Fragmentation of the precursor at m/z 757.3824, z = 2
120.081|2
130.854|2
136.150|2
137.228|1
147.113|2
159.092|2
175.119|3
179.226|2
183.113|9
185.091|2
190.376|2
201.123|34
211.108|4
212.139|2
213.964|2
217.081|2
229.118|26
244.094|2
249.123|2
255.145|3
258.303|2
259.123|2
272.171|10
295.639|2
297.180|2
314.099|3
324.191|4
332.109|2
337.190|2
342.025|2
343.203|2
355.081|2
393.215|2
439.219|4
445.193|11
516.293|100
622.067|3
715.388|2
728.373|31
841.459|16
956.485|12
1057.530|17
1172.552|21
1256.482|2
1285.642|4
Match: EVLDTDLPDPFPR (99%)
Formula: C68H104N16O23
Calculated monoisotopic mass: 1512.7460 Da
Precursor mass error: +2.8 ppm
Bond coverage: 9 of 12
Species: Candidatus Thiodictyon
Measured neutral mass: 1512.750 Da
Ions assigned: 516.29 y4, 201.12 a2, 728.37 y6, 229.12 b2, 1172.55 y10, 1057.53 y9, 841.46 y7, 956.49 y8, 445.19 int(LDTD), 272.17 y2, 1285.64 y11, 211.11 b2-H2O, 439.22 b4-H2O, 324.19 b3-H2O, 175.12 y1, 255.15 y2-NH3, 314.10 int(DTD-H2O), 332.11 int(DTD), 217.08 int(DT), 120.08 imm. F

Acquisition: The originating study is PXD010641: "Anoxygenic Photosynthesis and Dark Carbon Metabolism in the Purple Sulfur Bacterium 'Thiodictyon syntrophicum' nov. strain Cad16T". Species sampled: Candidatus Thiodictyon syntrophicum str. Cad16. The proteins were cleaved with trypsin. Note that the data were acquired on Q Exactive with HCD fragmentation.